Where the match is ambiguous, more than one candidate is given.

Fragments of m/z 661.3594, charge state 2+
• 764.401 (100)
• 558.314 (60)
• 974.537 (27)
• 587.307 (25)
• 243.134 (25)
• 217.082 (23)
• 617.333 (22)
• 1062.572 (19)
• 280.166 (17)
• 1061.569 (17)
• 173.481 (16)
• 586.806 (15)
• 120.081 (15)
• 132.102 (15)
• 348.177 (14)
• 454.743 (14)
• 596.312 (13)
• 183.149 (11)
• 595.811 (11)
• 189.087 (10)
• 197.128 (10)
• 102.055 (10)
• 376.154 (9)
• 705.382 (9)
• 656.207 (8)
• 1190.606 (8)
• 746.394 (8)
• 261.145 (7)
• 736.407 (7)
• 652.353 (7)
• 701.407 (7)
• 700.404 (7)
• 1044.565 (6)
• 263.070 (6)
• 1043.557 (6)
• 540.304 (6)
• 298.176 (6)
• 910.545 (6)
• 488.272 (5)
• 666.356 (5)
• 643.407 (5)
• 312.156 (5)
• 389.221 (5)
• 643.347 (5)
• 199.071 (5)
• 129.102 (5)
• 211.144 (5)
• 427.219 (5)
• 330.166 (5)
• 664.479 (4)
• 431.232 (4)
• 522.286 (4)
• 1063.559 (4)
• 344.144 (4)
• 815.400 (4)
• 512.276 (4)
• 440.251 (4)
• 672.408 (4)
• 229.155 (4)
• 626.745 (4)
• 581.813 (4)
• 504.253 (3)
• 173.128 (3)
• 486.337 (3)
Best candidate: KLM[+15.9949]DLFPLSEL [0.99]
Modified residues: oxidation on M3
Chemical formula: C61H100N12O18S
Monoisotopic mass: 1320.6999 Da
Precursor error: +3.3 ppm
Taxon: Homo sapiens
Order not fixed by the main ion series: K1-M3
Fragment matches:
• 764.401 (100) = b6
• 558.314 (60) = y5
• 974.537 (27) = b8
• 587.307 (25) = unassigned
• 243.134 (25) = y2-H2O
• 217.082 (23) = internal SE
• 617.333 (22) = b5
• 1062.572 (19) = b9 isotope
• 280.166 (17) = internal PLS-H2O
• 1061.569 (17) = b9
• 173.481 (16) = unassigned
• 586.806 (15) = b10-H2O++
• 120.081 (15) = F immonium
• 132.102 (15) = y1
• 348.177 (14) = y3
• 454.743 (14) = unassigned
• 596.312 (13) = b10++ isotope
• 183.149 (11) = internal PL-CO
• 595.811 (11) = b10++
• 189.087 (10) = internal SE-CO
• 197.128 (10) = unassigned
• 102.055 (10) = E immonium
• 376.154 (9) = internal LM[+15.9949]D
• 705.382 (9) = y6
• 656.207 (8) = unassigned
• 1190.606 (8) = b10
• 746.394 (8) = b6-H2O
• 261.145 (7) = y2
• 736.407 (7) = a6
• 652.353 (7) = precursor-H2O++
• 701.407 (7) = unassigned
• 700.404 (7) = b6-CH4SO
• 1044.565 (6) = b9-H2O isotope
• 263.070 (6) = internal M[+15.9949]D
• 1043.557 (6) = b9-H2O
• 540.304 (6) = y5-H2O
• 298.176 (6) = internal PLS
• 910.545 (6) = b8-CH4SO
• 488.272 (5) = unassigned
• 666.356 (5) = unassigned
• 643.407 (5) = unassigned
• 312.156 (5) = unassigned
• 389.221 (5) = b3
• 643.347 (5) = unassigned
• 199.071 (5) = internal SE-H2O
• 129.102 (5) = unassigned
• 211.144 (5) = internal PL
• 427.219 (5) = internal PLSE
• 330.166 (5) = y3-H2O
• 664.479 (4) = unassigned
• 431.232 (4) = b7++
• 522.286 (4) = b9-H2O++
• 1063.559 (4) = unassigned
• 344.144 (4) = unassigned
• 815.400 (4) = unassigned
• 512.276 (4) = unassigned
• 440.251 (4) = b4-CH4SO
• 672.408 (4) = unassigned
• 229.155 (4) = unassigned
• 626.745 (4) = unassigned
• 581.813 (4) = unassigned
• 504.253 (3) = b4
• 173.128 (3) = unassigned
• 486.337 (3) = unassigned

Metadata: Species: Homo sapiens. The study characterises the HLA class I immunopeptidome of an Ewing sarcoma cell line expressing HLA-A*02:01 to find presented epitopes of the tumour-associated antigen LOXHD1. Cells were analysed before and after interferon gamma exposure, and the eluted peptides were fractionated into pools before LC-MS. The sample: run type: fraction series; strain: SK-N-MC expressing HLA-A*02:01; material: cells; health: Ewing sarcoma; treatment: interferon gamma; dose: 100 IU/mL; time: 24 h; extract: HLA class I peptides (bb7.2 immunoprecipitation); fraction: 2. No protease was used to prepare these peptides. Tandem mass spectra were obtained on Orbitrap Fusion by means of HCD fragmentation.